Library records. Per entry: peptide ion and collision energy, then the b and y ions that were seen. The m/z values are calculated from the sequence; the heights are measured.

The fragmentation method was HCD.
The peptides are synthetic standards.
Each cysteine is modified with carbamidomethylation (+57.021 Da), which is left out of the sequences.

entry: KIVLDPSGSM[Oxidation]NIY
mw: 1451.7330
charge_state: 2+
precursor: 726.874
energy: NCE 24
MZ: [182.081,242.186,295.165,341.255,409.208,454.339,522.773,556.244,569.366,579.795,636.337,666.419,753.451,810.472,884.382,897.504,999.409,1044.539,1112.493,1158.582,1271.666]
int: [0.08,0.06,0.09,0.16,0.02,0.29,0.10,0.01,0.57,0.77,1.00,0.01,0.05,0.04,0.17,0.05,0.05,0.10,0.03,0.27,0.03]
assignment: ["y1","b2","y2","b3","y3","b4","b10(2+)","y4","b5","b11(2+)","b12(2+)","b6","b7","b8","y8","b9","y9","b10","y10","b11","b12"]

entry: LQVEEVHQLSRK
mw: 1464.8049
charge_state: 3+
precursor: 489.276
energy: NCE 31
MZ: [147.113,242.150,384.727,390.246,418.219,434.262,470.261,498.783,503.330,563.304,612.838,631.389,676.868,768.448,835.431,867.516,996.559,1125.601]
int: [0.12,0.21,0.09,0.03,0.02,0.07,0.04,0.09,0.08,0.31,1.00,0.16,0.14,0.13,0.03,0.04,0.05,0.03]
assignment: ["y1","b2","y6(2+)","y3","b7(2+)","y7(2+)","b4","y8(2+)","y4","y9(2+)","y10(2+)","y5","y11(2+)","y6","b7","y7","y8","y9"]

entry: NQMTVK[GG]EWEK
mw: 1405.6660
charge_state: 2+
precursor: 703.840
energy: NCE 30
MZ: [147.113,243.109,276.155,374.149,462.235,475.197,517.269,591.277,646.819,833.415,932.484,1033.531,1164.572]
int: [0.15,1.00,0.08,0.25,0.22,0.07,0.05,0.28,0.10,0.51,0.44,0.88,0.91]
assignment: ["y1","b2","y2","b3","y3","b4","y7(2+)","y4","y9(2+)","y5","y6","y7","y8"]

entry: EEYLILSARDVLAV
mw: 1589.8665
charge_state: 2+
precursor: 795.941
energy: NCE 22
MZ: [118.086,189.123,259.092,302.207,422.156,535.240,595.806,645.340,648.324,672.404,701.882,737.401,743.441,761.408,830.473,943.557,1056.641,1169.725,1190.605,1289.674,1402.758]
int: [0.14,0.89,0.20,0.36,0.36,0.48,0.26,0.80,0.55,0.12,0.78,1.00,0.28,0.33,0.73,0.97,0.54,0.14,0.21,0.71,0.55]
assignment: ["y1","y2","b2","y3","b3","b4","b10(2+)","b11(2+)","b5","y6","b12(2+)","b13(2+)","y7","b6","y8","y9","y10","y11","b10","b11","b12"]

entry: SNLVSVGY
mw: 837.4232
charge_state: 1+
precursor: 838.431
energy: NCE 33
MZ: [182.081,202.082,239.103,315.166,338.171,414.235,425.203,501.267,600.335]
int: [0.03,0.82,0.14,1.00,0.03,0.12,0.04,0.11,0.02]
assignment: ["y1","b2","y2","b3","y3","b4","y4","b5","b6"]

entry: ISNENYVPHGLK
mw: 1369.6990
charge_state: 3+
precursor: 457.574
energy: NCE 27
MZ: [147.113,159.113,201.123,260.197,276.169,315.166,317.218,325.703,407.235,444.209,454.277,464.256,528.777,551.330,558.252,585.799,612.804,629.315,650.398,721.315,813.462,927.505,1056.547]
int: [0.06,0.01,0.22,0.02,0.14,0.02,0.15,0.02,0.02,0.02,0.09,0.07,0.05,1.00,0.09,0.07,0.02,0.28,0.16,0.08,0.09,0.11,0.04]
assignment: ["y1","y3(2+)","b2","y2","y5(2+)","b3","y3","y6(2+)","y7(2+)","b4","y4","y8(2+)","y9(2+)","y5","b5","y10(2+)","b11(2+)","y11(2+)","y6","b6","y7","y8","y9"]

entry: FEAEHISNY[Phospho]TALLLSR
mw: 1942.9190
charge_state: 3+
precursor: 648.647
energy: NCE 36
MZ: [175.119,262.151,277.118,348.155,375.235,488.319,586.226,601.403,614.257,672.440,727.341,734.371,773.488,814.373,834.411,928.416,1016.518,1130.561,1171.446,1217.593,1330.677,1343.530]
int: [0.27,0.24,0.33,0.03,0.64,1.00,0.23,0.89,0.26,0.74,0.24,0.14,0.42,0.07,0.09,0.16,0.11,0.10,0.06,0.52,0.13,0.08]
assignment: ["y1","y2","b2","b3","y3","y4","b9(2+)","y5","b5","y6","b6","y12(2+)","y7","b7","y14(2+)","b8","y8","y9","b9","y10","y11","b11"]

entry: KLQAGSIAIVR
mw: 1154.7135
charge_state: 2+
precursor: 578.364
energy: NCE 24
MZ: [175.119,242.186,274.187,370.245,387.271,441.282,457.775,458.309,514.317,658.425,715.446,786.483,914.542,981.609,1027.626]
int: [0.13,0.21,0.05,0.19,0.04,0.15,0.22,0.13,0.19,0.05,0.45,0.66,1.00,0.06,0.72]
assignment: ["y1","b2","y2","b3","y3","b4","y9(2+)","y4","y10(2+)","y6","y7","y8","y9","b10","y10"]

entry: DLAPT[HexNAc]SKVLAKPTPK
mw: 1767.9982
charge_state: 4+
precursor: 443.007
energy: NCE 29
MZ: [147.113,229.118,244.166,300.155,345.213,427.279,442.266,458.273,490.624,514.303,534.842,570.361,641.398,686.906,735.432,754.482,853.551,981.646,1068.678]
int: [0.12,1.00,0.44,0.11,0.03,0.10,0.39,0.02,0.31,0.19,0.15,0.17,0.19,0.09,0.05,0.31,0.27,0.07,0.11]
assignment: ["y1","b2","y2","b3","y3","y8(2+)","y4","y11(3+)","y12(3+)","y13(3+)","y10(2+)","y5","y6","y11(2+)","y12(2+)","y7","y8","y9","y10"]